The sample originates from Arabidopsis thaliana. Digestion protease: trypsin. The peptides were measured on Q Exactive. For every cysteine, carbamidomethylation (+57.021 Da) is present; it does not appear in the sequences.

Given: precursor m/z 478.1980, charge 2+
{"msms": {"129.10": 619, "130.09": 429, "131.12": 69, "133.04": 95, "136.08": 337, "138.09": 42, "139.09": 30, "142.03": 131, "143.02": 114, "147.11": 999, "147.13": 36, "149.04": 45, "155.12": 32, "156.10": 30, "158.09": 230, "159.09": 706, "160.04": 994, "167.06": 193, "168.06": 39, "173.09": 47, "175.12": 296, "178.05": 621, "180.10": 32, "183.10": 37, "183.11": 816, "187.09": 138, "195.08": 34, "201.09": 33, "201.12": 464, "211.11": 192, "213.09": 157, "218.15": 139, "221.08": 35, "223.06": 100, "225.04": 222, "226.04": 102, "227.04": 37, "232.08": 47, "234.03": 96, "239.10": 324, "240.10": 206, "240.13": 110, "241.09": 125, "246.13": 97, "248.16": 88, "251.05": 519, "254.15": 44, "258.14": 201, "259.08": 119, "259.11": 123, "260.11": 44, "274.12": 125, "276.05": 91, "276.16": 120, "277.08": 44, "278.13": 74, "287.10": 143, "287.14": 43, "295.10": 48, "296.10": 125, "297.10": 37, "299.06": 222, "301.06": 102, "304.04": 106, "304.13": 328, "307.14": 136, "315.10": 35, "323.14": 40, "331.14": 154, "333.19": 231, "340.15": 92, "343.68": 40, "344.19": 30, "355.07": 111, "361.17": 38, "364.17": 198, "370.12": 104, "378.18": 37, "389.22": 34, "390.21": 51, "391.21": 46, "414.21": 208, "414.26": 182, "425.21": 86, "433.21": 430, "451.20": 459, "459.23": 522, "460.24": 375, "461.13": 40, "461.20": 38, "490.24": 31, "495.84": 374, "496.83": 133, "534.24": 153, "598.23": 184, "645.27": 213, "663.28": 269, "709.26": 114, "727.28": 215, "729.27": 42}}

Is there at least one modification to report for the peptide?
Yes; oxidation on M4.

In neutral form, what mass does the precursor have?
954.381 Da, i.e. (m/z − 1.00728) × 2.

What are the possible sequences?
EVEM[Oxidation]SGCK
Match probability: 99%

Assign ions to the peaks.
147.11: y1 +K | 307.14: y2 +C | 364.17: y3 +G | 451.20: y4 +S | 598.23: y5 +M[Oxidation] | 727.28: y6 +E | 129.10: y1-H2O | 130.09: y1-NH3 | 534.24: y5-CH4SO | 663.28: y6-CH4SO | 709.26: y6-H2O | 211.11: b2-H2O | 340.15: b3-H2O | 201.12: a2 | 133.04: C(cam) immonium

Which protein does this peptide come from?
ATP-citrate synthase alpha chain protein 1 (ACLA-1, Q9SGY2), residues 92 to 99 (other genes whose proteins hold it: 3).